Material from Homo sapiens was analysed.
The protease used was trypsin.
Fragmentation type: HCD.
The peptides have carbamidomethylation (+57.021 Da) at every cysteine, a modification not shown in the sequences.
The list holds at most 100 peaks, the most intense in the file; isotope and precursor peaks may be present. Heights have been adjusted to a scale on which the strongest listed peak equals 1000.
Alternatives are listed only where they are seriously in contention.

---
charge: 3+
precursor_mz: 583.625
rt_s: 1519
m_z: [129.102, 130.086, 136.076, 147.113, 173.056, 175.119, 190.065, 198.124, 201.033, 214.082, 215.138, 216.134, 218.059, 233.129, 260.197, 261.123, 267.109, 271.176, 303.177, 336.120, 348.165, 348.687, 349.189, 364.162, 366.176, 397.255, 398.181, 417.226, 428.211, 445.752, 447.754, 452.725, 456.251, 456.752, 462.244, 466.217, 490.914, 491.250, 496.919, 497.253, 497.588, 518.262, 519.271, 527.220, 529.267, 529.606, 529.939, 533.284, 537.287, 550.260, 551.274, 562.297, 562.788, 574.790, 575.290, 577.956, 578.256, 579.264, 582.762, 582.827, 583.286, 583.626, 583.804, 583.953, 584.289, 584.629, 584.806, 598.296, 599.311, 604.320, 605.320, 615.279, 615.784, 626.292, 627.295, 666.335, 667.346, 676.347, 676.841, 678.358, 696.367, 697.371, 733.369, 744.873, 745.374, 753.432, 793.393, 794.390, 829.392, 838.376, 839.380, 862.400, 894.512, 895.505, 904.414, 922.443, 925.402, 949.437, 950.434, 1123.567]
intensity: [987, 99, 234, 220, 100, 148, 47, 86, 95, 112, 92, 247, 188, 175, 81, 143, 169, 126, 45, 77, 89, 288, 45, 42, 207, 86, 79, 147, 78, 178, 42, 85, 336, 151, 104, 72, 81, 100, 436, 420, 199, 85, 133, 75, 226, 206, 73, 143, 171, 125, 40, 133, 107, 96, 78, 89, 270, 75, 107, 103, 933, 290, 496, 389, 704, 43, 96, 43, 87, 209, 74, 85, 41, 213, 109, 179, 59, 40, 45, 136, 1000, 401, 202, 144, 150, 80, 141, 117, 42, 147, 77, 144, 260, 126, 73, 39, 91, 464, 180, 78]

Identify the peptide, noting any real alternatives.
YPHEVPDSKPSDHLK - 0.99

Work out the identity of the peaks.
y1-H2O	129.102
y1-NH3	130.086
Y immonium	136.076
y1	147.113
a2	233.129
y2	260.197
b2	261.123
HEV-H2O internal	348.165
y6 2+	348.687
y6 2+ isotope	349.189
PHE internal	364.162
HEV internal	366.176
y3	397.255
b3	398.181
PDSK internal	428.211
y8 2+	456.251
y8 2+ isotope	456.752
y13 3+	496.919
y13 3+ isotope	497.253
y13 3+ 2nd isotope	497.588
b4	527.220
y14 3+	529.267
y14 3+ isotope	529.606
y14 3+ 2nd isotope	529.939
PSDHL internal	550.260
y10 2+	562.297
p-NH3 3+	577.956
p 3+	583.626
a5	598.296
y5	599.311
b5	626.292
b5 isotope	627.295
y12 2+	676.347
y6-H2O	678.358
y6	696.367
y6 isotope	697.371
y13 2+	744.873
y13 2+ isotope	745.374
y14 2+	793.393
b7	838.376
b7 isotope	839.380
b8	925.402
y10	1123.567